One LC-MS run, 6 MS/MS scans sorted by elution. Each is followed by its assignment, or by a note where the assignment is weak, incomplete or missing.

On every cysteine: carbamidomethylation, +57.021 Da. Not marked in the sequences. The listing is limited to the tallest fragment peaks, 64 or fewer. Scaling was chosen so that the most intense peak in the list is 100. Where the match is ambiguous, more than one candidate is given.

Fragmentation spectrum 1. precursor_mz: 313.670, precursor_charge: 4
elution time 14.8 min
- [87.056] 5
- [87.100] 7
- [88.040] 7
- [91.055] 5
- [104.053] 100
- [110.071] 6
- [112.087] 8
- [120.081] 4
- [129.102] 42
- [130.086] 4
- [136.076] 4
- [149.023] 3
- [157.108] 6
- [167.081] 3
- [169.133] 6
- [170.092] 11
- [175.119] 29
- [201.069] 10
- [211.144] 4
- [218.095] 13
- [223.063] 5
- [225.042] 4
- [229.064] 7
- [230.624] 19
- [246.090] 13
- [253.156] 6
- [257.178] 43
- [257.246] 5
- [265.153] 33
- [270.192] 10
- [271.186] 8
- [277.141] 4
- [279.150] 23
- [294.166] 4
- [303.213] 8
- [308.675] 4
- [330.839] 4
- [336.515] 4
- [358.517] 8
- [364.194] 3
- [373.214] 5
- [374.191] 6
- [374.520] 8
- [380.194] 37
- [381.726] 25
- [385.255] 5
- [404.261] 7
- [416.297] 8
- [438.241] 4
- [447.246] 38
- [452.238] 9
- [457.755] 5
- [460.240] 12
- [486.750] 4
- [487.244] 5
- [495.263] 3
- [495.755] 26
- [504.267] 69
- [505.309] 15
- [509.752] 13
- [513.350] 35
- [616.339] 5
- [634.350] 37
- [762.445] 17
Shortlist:
#1 IMNMKETTKR, probability 99%
Mods: none
Explained intensity: 56%
Cleavages seen: 9 of 9
Explained peaks:
- [87.056] 5 imm. N
- [87.100] 7 unassigned
- [88.040] 7 unassigned
- [91.055] 5 unassigned
- [104.053] 100 imm. M
- [110.071] 6 unassigned
- [112.087] 8 imm. R-NH3
- [120.081] 4 unassigned
- [129.102] 42 unassigned
- [130.086] 4 unassigned
- [136.076] 4 unassigned
- [149.023] 3 unassigned
- [157.108] 6 y1-H2O
- [167.081] 3 unassigned
- [169.133] 6 unassigned
- [170.092] 11 unassigned
- [175.119] 29 y1
- [201.069] 10 unassigned
- [211.144] 4 unassigned
- [218.095] 13 internal-MN-CO
- [223.063] 5 unassigned
- [225.042] 4 unassigned
- [229.064] 7 unassigned
- [230.624] 19 unassigned
- [246.090] 13 internal-MN
- [253.156] 6 y4++
- [257.178] 43 unassigned
- [257.246] 5 unassigned
- [265.153] 33 unassigned
- [270.192] 10 unassigned
- [271.186] 8 unassigned
- [277.141] 4 unassigned
- [279.150] 23 unassigned
- [294.166] 4 unassigned
- [303.213] 8 y2
- [308.675] 4 y5-H2O++
- [330.839] 4 unassigned
- [336.515] 4 y8+++
- [358.517] 8 unassigned
- [364.194] 3 unassigned
- [373.214] 5 y6-NH3++
- [374.191] 6 unassigned
- [374.520] 8 unassigned
- [380.194] 37 y9+++
- [381.726] 25 y6++
- [385.255] 5 unassigned
- [404.261] 7 y3
- [416.297] 8 unassigned
- [438.241] 4 y7-H2O++
- [447.246] 38 y7++
- [452.238] 9 unassigned
- [457.755] 5 unassigned
- [460.240] 12 internal-KETT
- [486.750] 4 unassigned
- [487.244] 5 unassigned
- [495.263] 3 y8-H2O++
- [495.755] 26 y8-NH3++
- [504.267] 69 y8++
- [505.309] 15 y4
- [509.752] 13 unassigned
- [513.350] 35 unassigned
- [616.339] 5 y5-H2O
- [634.350] 37 y5
- [762.445] 17 y6

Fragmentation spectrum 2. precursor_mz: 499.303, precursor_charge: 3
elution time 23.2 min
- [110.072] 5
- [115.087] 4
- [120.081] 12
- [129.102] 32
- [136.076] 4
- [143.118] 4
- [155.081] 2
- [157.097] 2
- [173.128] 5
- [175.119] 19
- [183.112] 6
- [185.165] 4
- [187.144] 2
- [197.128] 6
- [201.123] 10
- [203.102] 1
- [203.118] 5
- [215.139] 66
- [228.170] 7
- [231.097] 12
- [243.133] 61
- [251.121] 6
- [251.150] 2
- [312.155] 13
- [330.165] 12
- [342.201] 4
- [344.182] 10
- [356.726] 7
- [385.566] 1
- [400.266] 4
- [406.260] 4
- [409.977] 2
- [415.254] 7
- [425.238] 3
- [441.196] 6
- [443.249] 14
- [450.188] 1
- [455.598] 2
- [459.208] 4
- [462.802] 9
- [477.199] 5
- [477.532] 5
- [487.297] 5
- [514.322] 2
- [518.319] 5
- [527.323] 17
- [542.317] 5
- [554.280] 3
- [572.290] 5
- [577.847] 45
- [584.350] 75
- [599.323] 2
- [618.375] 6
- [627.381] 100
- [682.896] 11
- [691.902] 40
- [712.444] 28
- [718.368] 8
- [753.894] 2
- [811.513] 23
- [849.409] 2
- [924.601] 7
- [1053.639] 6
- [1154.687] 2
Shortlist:
#1 LEVTEIVKPSPKR, probability 99%
Mods: none
Explained intensity: 84%
Cleavages seen: 11 of 12
Explained peaks:
- [110.072] 5 unassigned
- [115.087] 4 unassigned
- [120.081] 12 unassigned
- [129.102] 32 unassigned
- [136.076] 4 unassigned
- [143.118] 4 unassigned
- [155.081] 2 unassigned
- [157.097] 2 unassigned
- [173.128] 5 internal-VT-CO
- [175.119] 19 y1
- [183.112] 6 internal-VT-H2O
- [185.165] 4 unassigned
- [187.144] 2 unassigned
- [197.128] 6 unassigned
- [201.123] 10 internal-VT
- [203.102] 1 internal-TE-CO
- [203.118] 5 unassigned
- [215.139] 66 a2
- [228.170] 7 internal-VK
- [231.097] 12 internal-TE
- [243.133] 61 b2
- [251.121] 6 unassigned
- [251.150] 2 unassigned
- [312.155] 13 internal-EVT-H2O
- [330.165] 12 internal-EVT
- [342.201] 4 b3
- [344.182] 10 internal-TEI
- [356.726] 7 y6++
- [385.566] 1 y10+++
- [400.266] 4 y3
- [406.260] 4 y7++
- [409.977] 2 unassigned
- [415.254] 7 a4
- [425.238] 3 b4-H2O
- [441.196] 6 unassigned
- [443.249] 14 b4
- [450.188] 1 unassigned
- [455.598] 2 unassigned
- [459.208] 4 internal-EVTE
- [462.802] 9 y8++
- [477.199] 5 unassigned
- [477.532] 5 unassigned
- [487.297] 5 y4
- [514.322] 2 unassigned
- [518.319] 5 y9-H2O++
- [527.323] 17 y9++
- [542.317] 5 unassigned
- [554.280] 3 b5-H2O
- [572.290] 5 b5
- [577.847] 45 y10++
- [584.350] 75 y5
- [599.323] 2 unassigned
- [618.375] 6 y11-H2O++
- [627.381] 100 y11++
- [682.896] 11 y12-H2O++
- [691.902] 40 y12++
- [712.444] 28 y6
- [718.368] 8 unassigned
- [753.894] 2 unassigned
- [811.513] 23 y7
- [849.409] 2 unassigned
- [924.601] 7 y8
- [1053.639] 6 y9
- [1154.687] 2 y10

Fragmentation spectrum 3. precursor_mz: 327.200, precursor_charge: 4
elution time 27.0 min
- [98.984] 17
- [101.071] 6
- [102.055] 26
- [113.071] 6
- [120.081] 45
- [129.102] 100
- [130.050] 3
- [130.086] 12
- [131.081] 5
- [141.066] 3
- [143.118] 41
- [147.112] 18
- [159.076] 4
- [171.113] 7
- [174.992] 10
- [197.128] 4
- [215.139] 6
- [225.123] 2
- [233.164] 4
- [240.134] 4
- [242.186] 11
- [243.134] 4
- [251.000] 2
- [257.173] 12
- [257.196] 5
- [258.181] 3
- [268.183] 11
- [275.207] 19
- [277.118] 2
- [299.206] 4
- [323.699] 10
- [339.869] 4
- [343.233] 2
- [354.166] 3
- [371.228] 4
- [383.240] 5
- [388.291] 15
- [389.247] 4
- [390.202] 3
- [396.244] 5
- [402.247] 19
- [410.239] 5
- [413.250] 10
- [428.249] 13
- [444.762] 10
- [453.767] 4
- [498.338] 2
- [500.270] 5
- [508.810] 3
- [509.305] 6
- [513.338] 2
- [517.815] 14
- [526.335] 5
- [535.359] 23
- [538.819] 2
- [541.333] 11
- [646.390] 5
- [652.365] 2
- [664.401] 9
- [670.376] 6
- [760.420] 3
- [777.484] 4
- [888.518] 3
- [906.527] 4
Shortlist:
#1 TGLKELEFLKK, probability 99%
Mods: none
Explained intensity: 79%
Cleavages seen: 10 of 10
Explained peaks:
- [98.984] 17 unassigned
- [101.071] 6 unassigned
- [102.055] 26 imm. E
- [113.071] 6 unassigned
- [120.081] 45 imm. F
- [129.102] 100 y1-H2O
- [130.050] 3 unassigned
- [130.086] 12 y1-NH3
- [131.081] 5 a2
- [141.066] 3 b2-H2O
- [143.118] 41 internal-GL-CO
- [147.112] 18 y1
- [159.076] 4 b2
- [171.113] 7 internal-GL
- [174.992] 10 unassigned
- [197.128] 4 unassigned
- [215.139] 6 internal-EL-CO
- [225.123] 2 internal-EL-H2O
- [233.164] 4 unassigned
- [240.134] 4 unassigned
- [242.186] 11 internal-LK
- [243.134] 4 internal-EL
- [251.000] 2 unassigned
- [257.173] 12 unassigned
- [257.196] 5 y2-H2O
- [258.181] 3 y2-NH3
- [268.183] 11 y4++
- [275.207] 19 y2
- [277.118] 2 internal-EF
- [299.206] 4 internal-GLK
- [323.699] 10 y5-H2O++
- [339.869] 4 unassigned
- [343.233] 2 unassigned
- [354.166] 3 unassigned
- [371.228] 4 internal-LKE
- [383.240] 5 y9+++
- [388.291] 15 y3
- [389.247] 4 y6++
- [390.202] 3 internal-LEF
- [396.244] 5 unassigned
- [402.247] 19 y10+++
- [410.239] 5 unassigned
- [413.250] 10 unassigned
- [428.249] 13 internal-GLKE
- [444.762] 10 y7-H2O++
- [453.767] 4 y7++
- [498.338] 2 unassigned
- [500.270] 5 internal-KELE
- [508.810] 3 y8-H2O++
- [509.305] 6 y8-NH3++
- [513.338] 2 unassigned
- [517.815] 14 y8++
- [526.335] 5 unassigned
- [535.359] 23 y4
- [538.819] 2 unassigned
- [541.333] 11 unassigned
- [646.390] 5 y5-H2O
- [652.365] 2 unassigned
- [664.401] 9 y5
- [670.376] 6 unassigned
- [760.420] 3 unassigned
- [777.484] 4 y6
- [888.518] 3 y7-H2O
- [906.527] 4 y7

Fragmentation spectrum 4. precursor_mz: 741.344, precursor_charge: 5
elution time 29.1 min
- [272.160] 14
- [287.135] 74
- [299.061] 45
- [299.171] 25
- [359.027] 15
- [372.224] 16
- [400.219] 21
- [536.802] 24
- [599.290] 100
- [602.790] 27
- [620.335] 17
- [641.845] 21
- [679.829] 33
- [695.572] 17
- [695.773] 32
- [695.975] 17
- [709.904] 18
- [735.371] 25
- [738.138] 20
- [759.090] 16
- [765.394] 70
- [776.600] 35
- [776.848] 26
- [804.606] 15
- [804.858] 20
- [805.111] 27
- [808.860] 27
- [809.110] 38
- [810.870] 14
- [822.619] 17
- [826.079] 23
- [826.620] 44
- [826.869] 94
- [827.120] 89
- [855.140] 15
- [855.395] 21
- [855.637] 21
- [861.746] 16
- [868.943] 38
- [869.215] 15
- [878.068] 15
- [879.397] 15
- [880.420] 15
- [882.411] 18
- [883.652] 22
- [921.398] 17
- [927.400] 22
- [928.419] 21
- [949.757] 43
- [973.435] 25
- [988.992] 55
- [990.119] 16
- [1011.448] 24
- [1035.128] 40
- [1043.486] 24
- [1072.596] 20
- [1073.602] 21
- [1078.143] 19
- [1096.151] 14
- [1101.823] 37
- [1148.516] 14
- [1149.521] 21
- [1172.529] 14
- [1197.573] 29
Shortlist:
#1 TANLAEANASEEDKIKAMM[Oxidation]SQSGHEYDPINYMK, probability 45%
#2 TANLAEANASEEDKIKAM[Oxidation]MSQSGHEYDPINYMK, probability 40%
Explained peaks (top candidate):
- [272.160] 14 unassigned
- [287.135] 74 b3
- [299.061] 45 unassigned
- [299.171] 25 internal-ANL
- [359.027] 15 unassigned
- [372.224] 16 a4
- [400.219] 21 b4
- [536.802] 24 unassigned
- [599.290] 100 unassigned
- [602.790] 27 unassigned
- [620.335] 17 unassigned
- [641.845] 21 unassigned
- [679.829] 33 unassigned
- [695.572] 17 unassigned
- [695.773] 32 unassigned
- [695.975] 17 unassigned
- [709.904] 18 unassigned
- [735.371] 25 unassigned
- [738.138] 20 unassigned
- [759.090] 16 unassigned
- [765.394] 70 y6
- [776.600] 35 unassigned
- [776.848] 26 unassigned
- [804.606] 15 unassigned
- [804.858] 20 unassigned
- [805.111] 27 unassigned
- [808.860] 27 unassigned
- [809.110] 38 unassigned
- [810.870] 14 unassigned
- [822.619] 17 unassigned
- [826.079] 23 unassigned
- [826.620] 44 unassigned
- [826.869] 94 unassigned
- [827.120] 89 unassigned
- [855.140] 15 unassigned
- [855.395] 21 unassigned
- [855.637] 21 unassigned
- [861.746] 16 unassigned
- [868.943] 38 unassigned
- [869.215] 15 unassigned
- [878.068] 15 unassigned
- [879.397] 15 unassigned
- [880.420] 15 y7
- [882.411] 18 unassigned
- [883.652] 22 unassigned
- [921.398] 17 unassigned
- [927.400] 22 unassigned
- [928.419] 21 unassigned
- [949.757] 43 y24+++
- [973.435] 25 y25+++
- [988.992] 55 unassigned
- [990.119] 16 unassigned
- [1011.448] 24 y26+++
- [1035.128] 40 y27+++
- [1043.486] 24 y8
- [1072.596] 20 unassigned
- [1073.602] 21 unassigned
- [1078.143] 19 y28+++
- [1096.151] 14 unassigned
- [1101.823] 37 y29+++
- [1148.516] 14 unassigned
- [1149.521] 21 unassigned
- [1172.529] 14 y9
- [1197.573] 29 unassigned

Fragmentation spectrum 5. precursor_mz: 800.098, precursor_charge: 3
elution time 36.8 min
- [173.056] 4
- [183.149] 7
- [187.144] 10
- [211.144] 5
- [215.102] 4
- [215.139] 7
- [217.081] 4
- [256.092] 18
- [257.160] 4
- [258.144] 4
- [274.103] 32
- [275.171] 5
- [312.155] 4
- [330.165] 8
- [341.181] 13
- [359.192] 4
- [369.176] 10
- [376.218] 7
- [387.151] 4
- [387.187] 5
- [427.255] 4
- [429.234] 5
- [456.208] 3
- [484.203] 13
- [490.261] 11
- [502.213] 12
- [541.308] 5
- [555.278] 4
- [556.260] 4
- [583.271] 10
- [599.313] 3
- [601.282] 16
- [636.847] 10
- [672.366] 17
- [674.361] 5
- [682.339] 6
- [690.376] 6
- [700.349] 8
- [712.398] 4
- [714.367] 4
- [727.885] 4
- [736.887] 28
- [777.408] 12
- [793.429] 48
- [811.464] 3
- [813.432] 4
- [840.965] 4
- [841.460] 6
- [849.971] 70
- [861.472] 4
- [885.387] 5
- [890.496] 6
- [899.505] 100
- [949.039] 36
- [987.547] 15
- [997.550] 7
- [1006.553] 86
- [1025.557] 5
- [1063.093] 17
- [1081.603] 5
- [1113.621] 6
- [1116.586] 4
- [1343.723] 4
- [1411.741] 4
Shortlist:
#1 GDTLDVVLLEAREPLSSINTQK, probability 99%
Mods: none
Explained intensity: 91%
Cleavages seen: 18 of 21
Explained peaks:
- [173.056] 4 b2
- [183.149] 7 internal-PL-CO
- [187.144] 10 internal-TL-CO
- [211.144] 5 internal-PL
- [215.102] 4 internal-DV
- [215.139] 7 internal-TL
- [217.081] 4 internal-DT
- [256.092] 18 b3-H2O
- [257.160] 4 y2-H2O
- [258.144] 4 y2-NH3
- [274.103] 32 b3
- [275.171] 5 y2
- [312.155] 4 internal-DTL-H2O
- [330.165] 8 internal-DTL
- [341.181] 13 unassigned
- [359.192] 4 y3-NH3
- [369.176] 10 b4-H2O
- [376.218] 7 y3
- [387.151] 4 unassigned
- [387.187] 5 b4
- [427.255] 4 internal-LDVV
- [429.234] 5 internal-TLDV
- [456.208] 3 unassigned
- [484.203] 13 b5-H2O
- [490.261] 11 y4
- [502.213] 12 b5
- [541.308] 5 unassigned
- [555.278] 4 unassigned
- [556.260] 4 unassigned
- [583.271] 10 b6-H2O
- [599.313] 3 unassigned
- [601.282] 16 b6
- [636.847] 10 y11++
- [672.366] 17 y12++
- [674.361] 5 unassigned
- [682.339] 6 b7-H2O
- [690.376] 6 y6
- [700.349] 8 b7
- [712.398] 4 unassigned
- [714.367] 4 unassigned
- [727.885] 4 y13-H2O++
- [736.887] 28 y13++
- [777.408] 12 y7
- [793.429] 48 y14++
- [811.464] 3 unassigned
- [813.432] 4 b8
- [840.965] 4 y15-H2O++
- [841.460] 6 y15-NH3++
- [849.971] 70 y15++
- [861.472] 4 unassigned
- [885.387] 5 unassigned
- [890.496] 6 y8
- [899.505] 100 y16++
- [949.039] 36 y17++
- [987.547] 15 y9
- [997.550] 7 y18-H2O++
- [1006.553] 86 y18++
- [1025.557] 5 unassigned
- [1063.093] 17 y19++
- [1081.603] 5 unassigned
- [1113.621] 6 y20++
- [1116.586] 4 y10
- [1343.723] 4 y12
- [1411.741] 4 b13

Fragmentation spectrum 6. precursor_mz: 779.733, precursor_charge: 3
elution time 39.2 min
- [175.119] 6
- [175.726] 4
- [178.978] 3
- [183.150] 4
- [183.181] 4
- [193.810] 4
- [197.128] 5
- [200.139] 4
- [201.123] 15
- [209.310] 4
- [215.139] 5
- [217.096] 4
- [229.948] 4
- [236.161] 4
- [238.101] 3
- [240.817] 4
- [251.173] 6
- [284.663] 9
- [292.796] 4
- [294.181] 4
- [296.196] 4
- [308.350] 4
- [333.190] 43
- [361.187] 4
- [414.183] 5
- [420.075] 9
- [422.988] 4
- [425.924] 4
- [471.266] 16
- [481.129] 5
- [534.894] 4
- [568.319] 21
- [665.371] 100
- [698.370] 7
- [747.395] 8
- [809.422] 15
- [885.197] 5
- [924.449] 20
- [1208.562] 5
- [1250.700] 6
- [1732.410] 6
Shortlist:
#1 LSLSPISLAESWEDGSPPPQAR, probability 90%
Mods: none
Explained intensity: 64%
Cleavages seen: 7 of 21
Explained peaks:
- [175.119] 6 y1
- [175.726] 4 unassigned
- [178.978] 3 unassigned
- [183.150] 4 unassigned
- [183.181] 4 unassigned
- [193.810] 4 unassigned
- [197.128] 5 unassigned
- [200.139] 4 unassigned
- [201.123] 15 b2
- [209.310] 4 unassigned
- [215.139] 5 unassigned
- [217.096] 4 unassigned
- [229.948] 4 unassigned
- [236.161] 4 unassigned
- [238.101] 3 unassigned
- [240.817] 4 unassigned
- [251.173] 6 unassigned
- [284.663] 9 y5++
- [292.796] 4 unassigned
- [294.181] 4 unassigned
- [296.196] 4 b3-H2O
- [308.350] 4 unassigned
- [333.190] 43 y6++
- [361.187] 4 unassigned
- [414.183] 5 unassigned
- [420.075] 9 unassigned
- [422.988] 4 unassigned
- [425.924] 4 unassigned
- [471.266] 16 y4
- [481.129] 5 unassigned
- [534.894] 4 unassigned
- [568.319] 21 y5
- [665.371] 100 y6
- [698.370] 7 unassigned
- [747.395] 8 unassigned
- [809.422] 15 y8
- [885.197] 5 unassigned
- [924.449] 20 y9
- [1208.562] 5 unassigned
- [1250.700] 6 unassigned
- [1732.410] 6 unassigned

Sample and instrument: The sample comes from Homo sapiens. Sample details: strain: HEK293T; material: cells. Enzyme used for proteolysis: trypsin. The data were collected using HCD fragmentation.